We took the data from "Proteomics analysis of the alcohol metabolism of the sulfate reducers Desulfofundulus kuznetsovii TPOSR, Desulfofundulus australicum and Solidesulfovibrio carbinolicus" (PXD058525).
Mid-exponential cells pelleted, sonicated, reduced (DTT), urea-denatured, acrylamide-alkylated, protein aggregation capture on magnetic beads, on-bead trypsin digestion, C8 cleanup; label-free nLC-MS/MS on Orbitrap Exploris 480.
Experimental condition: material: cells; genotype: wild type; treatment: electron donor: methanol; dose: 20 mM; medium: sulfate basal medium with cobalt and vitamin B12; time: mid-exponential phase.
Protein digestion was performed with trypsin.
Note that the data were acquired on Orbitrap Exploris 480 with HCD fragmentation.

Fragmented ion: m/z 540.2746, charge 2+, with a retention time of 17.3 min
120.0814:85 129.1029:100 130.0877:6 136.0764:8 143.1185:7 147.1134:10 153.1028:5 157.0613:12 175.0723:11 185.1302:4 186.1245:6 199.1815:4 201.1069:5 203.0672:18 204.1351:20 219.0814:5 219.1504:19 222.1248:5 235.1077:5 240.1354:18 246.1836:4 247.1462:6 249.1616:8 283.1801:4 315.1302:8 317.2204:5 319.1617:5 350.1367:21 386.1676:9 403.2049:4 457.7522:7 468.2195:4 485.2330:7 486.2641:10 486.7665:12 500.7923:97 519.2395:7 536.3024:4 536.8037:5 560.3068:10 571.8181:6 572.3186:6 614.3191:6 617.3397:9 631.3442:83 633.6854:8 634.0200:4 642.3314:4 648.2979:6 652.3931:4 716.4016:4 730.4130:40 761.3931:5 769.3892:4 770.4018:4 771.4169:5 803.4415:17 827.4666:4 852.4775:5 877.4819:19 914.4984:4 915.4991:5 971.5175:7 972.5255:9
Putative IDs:
  SDFVANEAVK (99%)
PTMs: none | Monoisotopic mass: 1078.5295 Da | Error: +4.8 ppm | Share of listed intensity explained: 51% | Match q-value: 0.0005 | Neutral mass: 1078.535 Da | Order not shown by the fragments: S1-D2, N6-E7
Labelled peaks: {"120.0814": "imm F", "129.1029": "y1-H2O", "130.0877": "y1-NH3", "147.1134": "y1", "175.0723": "a2", "203.0672": "b2", "246.1836": "y2", "315.1302": "int(ANE)", "317.2204": "y3", "350.1367": "b3", "386.1676": "int(ANEA)", "560.3068": "y5", "614.3191": "y6-NH3", "631.3442": "y6", "730.4130": "y7", "877.4819": "y8"}
Likely co-fragmented peptide: EKPMKGEVIAVGPGKLAEDGK, 4+, precursor 539.05. Ions: y2 204.1351, y3 319.1617, y5 519.2395, y9 914.4984, y10 971.5175